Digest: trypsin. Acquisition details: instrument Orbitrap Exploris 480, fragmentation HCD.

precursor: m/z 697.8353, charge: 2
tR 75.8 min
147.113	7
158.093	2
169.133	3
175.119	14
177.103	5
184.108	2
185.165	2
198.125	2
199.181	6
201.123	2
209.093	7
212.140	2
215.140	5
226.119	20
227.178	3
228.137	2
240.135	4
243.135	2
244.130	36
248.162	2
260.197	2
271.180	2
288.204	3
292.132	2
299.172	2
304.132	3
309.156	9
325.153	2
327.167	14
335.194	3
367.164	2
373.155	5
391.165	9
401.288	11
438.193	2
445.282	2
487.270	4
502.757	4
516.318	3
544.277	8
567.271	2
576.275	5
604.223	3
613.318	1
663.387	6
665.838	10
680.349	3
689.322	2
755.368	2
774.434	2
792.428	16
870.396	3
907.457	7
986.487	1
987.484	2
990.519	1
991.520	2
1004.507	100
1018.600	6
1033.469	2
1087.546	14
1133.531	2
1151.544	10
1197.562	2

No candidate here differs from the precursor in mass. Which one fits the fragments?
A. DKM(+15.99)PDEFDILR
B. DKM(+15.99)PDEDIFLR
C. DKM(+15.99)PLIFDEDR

Option A. Matched b and y fragment ions: 13 for A, 11 for B and 8 for C.

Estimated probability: 0.99
Identified fragments: 175.119 (y1), 288.204 (y2), 401.288 (y3), 516.318 (y4), 663.387 (y5), 792.428 (y6), 907.457 (y7), 1004.507 (y8), 502.757 (y8++), 1151.544 (y9), 576.275 (y9++), 244.130 (b2), 391.165 (b3), 158.093 (y1-NH3), 271.180 (y2-NH3), 987.484 (y8-NH3), 1087.546 (y9-CH4SO), 1133.531 (y9-H2O), 544.277 (y9-CH4SO++), 567.271 (y9-H2O++), 226.119 (b2-H2O), 327.167 (b3-CH4SO), 373.155 (b3-H2O), 665.838 (p-CH4SO++), 689.322 (p-NH3++), 199.181 (IL-CO internal), 227.178 (IL internal), 604.223 (PDEFD internal)